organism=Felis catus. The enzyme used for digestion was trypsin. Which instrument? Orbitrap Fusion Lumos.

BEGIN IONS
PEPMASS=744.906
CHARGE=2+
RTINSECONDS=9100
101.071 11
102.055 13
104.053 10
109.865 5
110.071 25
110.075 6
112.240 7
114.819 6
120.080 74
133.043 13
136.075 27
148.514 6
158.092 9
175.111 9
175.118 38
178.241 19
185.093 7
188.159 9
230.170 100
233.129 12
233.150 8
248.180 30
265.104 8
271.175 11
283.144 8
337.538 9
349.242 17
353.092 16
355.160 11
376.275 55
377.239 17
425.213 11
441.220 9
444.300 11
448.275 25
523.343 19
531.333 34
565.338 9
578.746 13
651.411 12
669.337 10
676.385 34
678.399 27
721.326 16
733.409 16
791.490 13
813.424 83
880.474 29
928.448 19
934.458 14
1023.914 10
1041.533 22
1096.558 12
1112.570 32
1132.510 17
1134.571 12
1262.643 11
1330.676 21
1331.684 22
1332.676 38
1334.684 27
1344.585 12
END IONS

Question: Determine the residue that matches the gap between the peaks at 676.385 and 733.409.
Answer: Gap 57.024: glycine (G), residue mass 57.021.

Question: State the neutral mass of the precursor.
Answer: 1487.797 Da, calculated as (m/z − 1.00728) × 2.

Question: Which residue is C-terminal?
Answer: R (arginine).

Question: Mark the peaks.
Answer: 175.118 -> y1 +R; 813.424 -> y7; 928.448 -> y8 +D; 1041.533 -> y9 +L; 1112.570 -> y10 +A; 377.239 -> b1 +(tmt)-F; 448.275 -> b2 +A; 676.385 -> b4 +LD; 733.409 -> b5 +G; 880.474 -> b6 +F; 158.092 -> y1-NH3; 271.175 -> y2-NH3; 1096.558 -> b8-H2O; 349.242 -> a1; 120.080 -> Imm-F; 230.170 -> cleaved tag

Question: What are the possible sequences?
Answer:
- (tmt)-FALDGFFSSIR - near certain

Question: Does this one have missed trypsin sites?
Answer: Zero missed sites.

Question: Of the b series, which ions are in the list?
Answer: b1, b2, b4, b5 and b6.

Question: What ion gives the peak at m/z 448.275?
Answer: m/z 448.275 corresponds to b2, i.e. the first 2 residues (FA), charge 1+.